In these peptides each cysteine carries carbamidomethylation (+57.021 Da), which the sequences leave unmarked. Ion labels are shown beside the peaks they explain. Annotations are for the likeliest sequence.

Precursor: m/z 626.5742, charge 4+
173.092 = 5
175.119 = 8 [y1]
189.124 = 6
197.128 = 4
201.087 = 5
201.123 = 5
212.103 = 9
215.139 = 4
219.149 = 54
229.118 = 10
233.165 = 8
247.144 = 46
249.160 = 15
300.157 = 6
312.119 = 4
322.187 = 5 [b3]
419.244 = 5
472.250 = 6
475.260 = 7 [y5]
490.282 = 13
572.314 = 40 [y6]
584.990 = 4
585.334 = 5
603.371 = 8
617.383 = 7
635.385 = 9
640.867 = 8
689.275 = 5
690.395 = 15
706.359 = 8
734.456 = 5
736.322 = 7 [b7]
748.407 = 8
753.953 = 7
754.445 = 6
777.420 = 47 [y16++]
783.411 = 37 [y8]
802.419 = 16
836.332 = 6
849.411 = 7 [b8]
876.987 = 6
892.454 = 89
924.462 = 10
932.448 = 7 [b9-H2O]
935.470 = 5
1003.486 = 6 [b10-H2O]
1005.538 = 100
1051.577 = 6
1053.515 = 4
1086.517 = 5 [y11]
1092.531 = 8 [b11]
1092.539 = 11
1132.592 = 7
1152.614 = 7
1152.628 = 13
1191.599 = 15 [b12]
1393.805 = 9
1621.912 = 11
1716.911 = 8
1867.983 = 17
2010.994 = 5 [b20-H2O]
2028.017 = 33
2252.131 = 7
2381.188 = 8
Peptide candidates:
* IAHDPSDITAAVILDSTPNPGSVGR | 90%
Modified residues: none
Chemical formula: C107H175N31O38
Precursor mass error: -1.5 ppm
Neutral mass: 2502.268 Da

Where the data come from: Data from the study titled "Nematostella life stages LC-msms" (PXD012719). Taxon: Nematostella vectensis. Protein digestion was performed with trypsin. The mass spectrometer used for acquisition was Q Exactive. Fragment m/z values are singly charged equivalents where a charge could be assigned, and as recorded otherwise.